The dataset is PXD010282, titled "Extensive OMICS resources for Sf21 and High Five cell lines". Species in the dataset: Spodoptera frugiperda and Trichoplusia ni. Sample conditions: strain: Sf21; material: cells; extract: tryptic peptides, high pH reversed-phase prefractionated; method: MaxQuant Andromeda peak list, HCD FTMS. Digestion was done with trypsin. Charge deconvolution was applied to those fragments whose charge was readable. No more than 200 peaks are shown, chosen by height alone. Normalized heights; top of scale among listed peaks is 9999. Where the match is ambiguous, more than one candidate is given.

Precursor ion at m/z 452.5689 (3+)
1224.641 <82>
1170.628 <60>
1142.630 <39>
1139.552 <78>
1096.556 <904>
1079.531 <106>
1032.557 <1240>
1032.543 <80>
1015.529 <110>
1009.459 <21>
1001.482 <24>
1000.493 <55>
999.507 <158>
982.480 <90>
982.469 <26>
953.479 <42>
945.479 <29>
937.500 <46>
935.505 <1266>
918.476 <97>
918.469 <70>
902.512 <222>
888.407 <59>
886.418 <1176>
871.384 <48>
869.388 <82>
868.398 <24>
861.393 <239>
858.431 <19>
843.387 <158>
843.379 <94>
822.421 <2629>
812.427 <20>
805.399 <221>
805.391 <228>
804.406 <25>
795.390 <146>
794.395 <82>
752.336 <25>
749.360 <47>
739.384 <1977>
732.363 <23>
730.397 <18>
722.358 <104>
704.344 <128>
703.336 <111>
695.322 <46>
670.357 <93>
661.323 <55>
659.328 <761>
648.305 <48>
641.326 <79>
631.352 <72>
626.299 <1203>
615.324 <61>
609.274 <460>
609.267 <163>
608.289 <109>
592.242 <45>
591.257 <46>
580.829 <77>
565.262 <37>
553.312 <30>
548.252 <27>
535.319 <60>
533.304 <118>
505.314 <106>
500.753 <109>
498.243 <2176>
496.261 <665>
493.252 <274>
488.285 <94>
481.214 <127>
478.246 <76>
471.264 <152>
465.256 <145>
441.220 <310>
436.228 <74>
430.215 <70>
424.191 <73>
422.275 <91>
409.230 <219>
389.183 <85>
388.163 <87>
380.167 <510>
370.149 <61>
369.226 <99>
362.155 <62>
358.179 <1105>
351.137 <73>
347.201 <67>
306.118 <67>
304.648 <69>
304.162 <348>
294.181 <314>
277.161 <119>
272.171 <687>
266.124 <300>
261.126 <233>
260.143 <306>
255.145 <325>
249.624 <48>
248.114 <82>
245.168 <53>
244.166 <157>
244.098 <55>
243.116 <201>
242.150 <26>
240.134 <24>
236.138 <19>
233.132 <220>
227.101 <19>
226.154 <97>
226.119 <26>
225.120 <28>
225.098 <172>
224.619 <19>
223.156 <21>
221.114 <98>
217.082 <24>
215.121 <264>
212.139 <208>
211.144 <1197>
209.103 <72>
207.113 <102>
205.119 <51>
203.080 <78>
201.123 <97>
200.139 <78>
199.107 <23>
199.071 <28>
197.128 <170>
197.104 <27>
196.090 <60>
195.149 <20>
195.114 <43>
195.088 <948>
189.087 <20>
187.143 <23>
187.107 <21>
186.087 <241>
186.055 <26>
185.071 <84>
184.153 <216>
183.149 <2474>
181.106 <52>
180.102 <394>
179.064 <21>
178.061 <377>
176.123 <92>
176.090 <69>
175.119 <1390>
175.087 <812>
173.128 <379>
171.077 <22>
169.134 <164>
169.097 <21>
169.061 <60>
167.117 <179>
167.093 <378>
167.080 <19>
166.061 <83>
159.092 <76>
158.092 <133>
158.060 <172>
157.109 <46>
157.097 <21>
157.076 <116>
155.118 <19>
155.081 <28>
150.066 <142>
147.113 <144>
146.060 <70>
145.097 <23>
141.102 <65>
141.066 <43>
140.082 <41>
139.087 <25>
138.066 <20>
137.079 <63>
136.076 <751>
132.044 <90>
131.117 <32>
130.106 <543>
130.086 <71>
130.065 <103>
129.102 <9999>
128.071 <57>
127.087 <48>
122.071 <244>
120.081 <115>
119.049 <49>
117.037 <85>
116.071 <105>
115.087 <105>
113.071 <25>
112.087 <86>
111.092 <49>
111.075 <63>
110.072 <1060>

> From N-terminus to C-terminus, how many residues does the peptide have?
11 residues in total.

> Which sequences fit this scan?
MKPLM(ox)LQGHER, 98%

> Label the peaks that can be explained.
y7-CH4SO 822.421 | y4 498.243 | y6 739.384 | y1 175.119 | y8-CH4SO 935.505 | y9-CH4SO 1032.557 | y5 626.299 | y7 886.418 | int PLM(ox) 358.179 | Imm-H 110.072 | y9 1096.556 | y5-NH3 609.274 | y2 304.162 | y3 441.220 | b2 260.143 | b2-NH3 243.116 | y8 999.507 | int PLM(ox)L 471.264 | y1-NH3 158.092 | y4-NH3 481.214 | y5-H2O 608.289 | y9-NH3 1079.531 | y6-NH3 722.358 | y3 2+ 221.114 | y1 M+1 176.123 | y8-NH3 982.480 | Imm-R-NH3 112.087 | int M(ox)LQ 389.183 | y10 1224.641 | y7-NH3 869.388 | int LQGH 436.228 | y3-NH3 424.191 | y5-H2O 2+ 304.648 | Imm-H M+1 111.075 | y4 2+ 249.624 | y1-H2O 157.109 | b5-CH4SO 553.312 | b6 730.397

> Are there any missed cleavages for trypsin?
Count: 0.

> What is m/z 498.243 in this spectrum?
The ion observed at m/z 498.243 is y4. It represents the last 4 residues (GHER), charge 1+.

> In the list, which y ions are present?
y1, y2, y3, y4, y5, y6, y7, y8, y9 and y10.

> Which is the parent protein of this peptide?
Eukaryotic translation initiation factor 3 subunit I (LOC118262336, A0A9R0CU55, Spodoptera frugiperda), residues 1 to 11; number of other genes with the same peptide: 1.